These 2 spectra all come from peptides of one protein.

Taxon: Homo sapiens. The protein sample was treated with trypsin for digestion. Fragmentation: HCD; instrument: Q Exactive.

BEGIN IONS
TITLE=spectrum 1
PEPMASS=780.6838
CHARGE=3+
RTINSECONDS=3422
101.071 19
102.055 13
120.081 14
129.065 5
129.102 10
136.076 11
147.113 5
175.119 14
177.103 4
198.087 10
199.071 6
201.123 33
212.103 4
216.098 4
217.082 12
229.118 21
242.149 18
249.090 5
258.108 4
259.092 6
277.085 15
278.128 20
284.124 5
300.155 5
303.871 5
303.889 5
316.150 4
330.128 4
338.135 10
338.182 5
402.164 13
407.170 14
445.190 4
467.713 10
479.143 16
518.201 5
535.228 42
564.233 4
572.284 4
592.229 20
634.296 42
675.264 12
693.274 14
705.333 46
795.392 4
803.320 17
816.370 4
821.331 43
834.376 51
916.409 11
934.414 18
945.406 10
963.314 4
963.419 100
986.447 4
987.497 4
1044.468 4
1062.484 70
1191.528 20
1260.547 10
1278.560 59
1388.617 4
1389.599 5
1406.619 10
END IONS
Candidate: M(+15.99)ESDLTQLQSEVEEAVQECR
Estimated confidence: 0.99
Peak identities: Q immonium 101.071, E immonium 102.055, y1 175.119, internal-QS-H2O 198.087, internal-ES-H2O 199.071, internal-DL-CO 201.123, internal-QS 216.098, internal-ES 217.082, internal-DL 229.118, internal-QL 242.149, a2 249.090, internal-QE 258.108, internal-EE 259.092, b2 277.085, y2 278.128, internal-EAV 300.155, internal-SDL 316.150, internal-EEA 330.128, y3 407.170, internal-ESDL 445.190, b4 479.143, y4-NH3 518.201, y4 535.228, a5 564.233, b5 592.229, y5 634.296, b6-H2O 675.264, b6 693.274, y6 705.333, b7-H2O 803.320, y7-H2O 816.370, b7 821.331, y7 834.376, b8-H2O 916.409, b8 934.414, y8-H2O 945.406, y8 963.419, b9-H2O 1044.468, b9 1062.484, y10 1191.528, b11-H2O 1260.547, b11 1278.560, y12-H2O 1388.617, y12-NH3 1389.599, y12 1406.619

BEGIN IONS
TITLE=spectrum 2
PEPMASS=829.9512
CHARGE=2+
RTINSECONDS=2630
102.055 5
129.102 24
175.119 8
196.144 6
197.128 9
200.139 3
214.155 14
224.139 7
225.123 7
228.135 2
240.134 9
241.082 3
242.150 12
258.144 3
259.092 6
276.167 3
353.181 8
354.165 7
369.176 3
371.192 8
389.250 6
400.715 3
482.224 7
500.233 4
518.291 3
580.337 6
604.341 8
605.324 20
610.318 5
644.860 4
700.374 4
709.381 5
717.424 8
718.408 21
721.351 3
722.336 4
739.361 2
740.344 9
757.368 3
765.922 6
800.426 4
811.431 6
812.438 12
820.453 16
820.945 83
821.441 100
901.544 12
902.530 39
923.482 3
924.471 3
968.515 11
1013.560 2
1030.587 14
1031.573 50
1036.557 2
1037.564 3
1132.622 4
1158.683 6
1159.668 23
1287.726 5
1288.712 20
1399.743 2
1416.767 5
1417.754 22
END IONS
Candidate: QLEEKEALISQ(+0.98)LTR
Estimated confidence: 0.99
Peak identities: E immonium 102.055, y1 175.119, a2 214.155, b2-H2O 224.139, b2-NH3 225.123, internal-EK-H2O 240.134, internal-EE-H2O 241.082, b2 242.150, internal-EK 258.144, internal-EE 259.092, y2 276.167, b3-H2O 353.181, b3-NH3 354.165, b3 371.192, y3 389.250, b4-H2O 482.224, b4 500.233, y4 518.291, y10^2+ 580.337, y5 605.324, b5-H2O 610.318, y11^2+ 644.860, y12-H2O^2+ 700.374, y12^2+ 709.381, y6 718.408, b6-H2O 739.361, b6-NH3 740.344, b6 757.368, y13^2+ 765.922, p-H2O^2+ 820.945, p-NH3^2+ 821.441, y8 902.530, b8-H2O 923.482, b8-NH3 924.471, y9-H2O 1013.560, y9 1031.573, b9-H2O 1036.557, b9-H2O iso1 1037.564, y10 1159.668, y11 1288.712, y12-H2O 1399.743, y12 1417.754

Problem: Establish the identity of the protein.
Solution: Myosin-6 (MYH6, P13533).